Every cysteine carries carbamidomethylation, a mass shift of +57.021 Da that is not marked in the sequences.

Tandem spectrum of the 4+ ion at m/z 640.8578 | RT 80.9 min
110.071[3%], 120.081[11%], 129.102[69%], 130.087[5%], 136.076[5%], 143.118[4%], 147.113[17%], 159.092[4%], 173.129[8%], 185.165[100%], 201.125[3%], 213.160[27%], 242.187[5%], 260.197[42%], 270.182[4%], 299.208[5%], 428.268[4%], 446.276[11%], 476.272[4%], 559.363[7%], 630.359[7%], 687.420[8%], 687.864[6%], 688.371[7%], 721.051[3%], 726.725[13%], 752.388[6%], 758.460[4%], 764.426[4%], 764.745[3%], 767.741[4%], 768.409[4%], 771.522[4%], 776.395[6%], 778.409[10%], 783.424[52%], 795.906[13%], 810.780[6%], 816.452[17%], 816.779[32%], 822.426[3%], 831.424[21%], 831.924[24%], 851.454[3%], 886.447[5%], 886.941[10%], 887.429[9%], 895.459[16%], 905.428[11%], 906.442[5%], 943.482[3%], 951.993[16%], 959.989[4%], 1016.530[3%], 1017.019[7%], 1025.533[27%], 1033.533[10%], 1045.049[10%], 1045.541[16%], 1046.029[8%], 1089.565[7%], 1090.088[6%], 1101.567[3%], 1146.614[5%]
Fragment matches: 110.071 imm(H), 120.081 imm(F), 129.102 y1-H2O, 130.087 y1-NH3, 136.076 imm(Y), 147.113 y1, 185.165 a2, 213.160 b2, 242.187 a3, 260.197 y2, 270.182 b3, 299.208 int GLK, 446.276 int GLKF, 476.272 y4, 630.359 y10^2, 687.864 y11^2, 688.371 y11^2 isotope, 726.725 y18^3, 752.388 y12^2, 764.426 y19^3, 767.741 b20^3, 771.522 b7, 776.395 y6, 783.424 y20^3, 795.906 y13^2, 816.452 y21^3, 822.426 y14-H2O^2, 831.424 y14^2, 831.924 y14^2 isotope, 886.447 y15-H2O^2, 886.941 y15-NH3^2, 887.429 y7-H2O, 895.459 y15^2, 905.428 y7, 943.482 y16-NH3^2, 951.993 y16^2, 1016.530 y17-H2O^2, 1017.019 y17-NH3^2, 1025.533 y17^2, 1033.533 y8, 1089.565 y18^2, 1146.614 y9
Shortlist: {"LVGLKFLQASEDLLKEHYTDLK": "99%"}
Mods: none
Precursor error: +2.8 ppm
Share of listed intensity explained: 80%
Measured neutral mass: 2559.402 Da
Stretches of unproven order: H17-Y18, T19-D20

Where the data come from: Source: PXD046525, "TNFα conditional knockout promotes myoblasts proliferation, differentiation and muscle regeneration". The biological material was derived from Mus musculus. Sample conditions: material: primary myoblasts; genotype: floxed control (Tnf flox); time: 2 days differentiation; extract: cytoplasmic protein fraction. Enzyme used for proteolysis: trypsin. These are HCD spectra acquired on Orbitrap Exploris 480.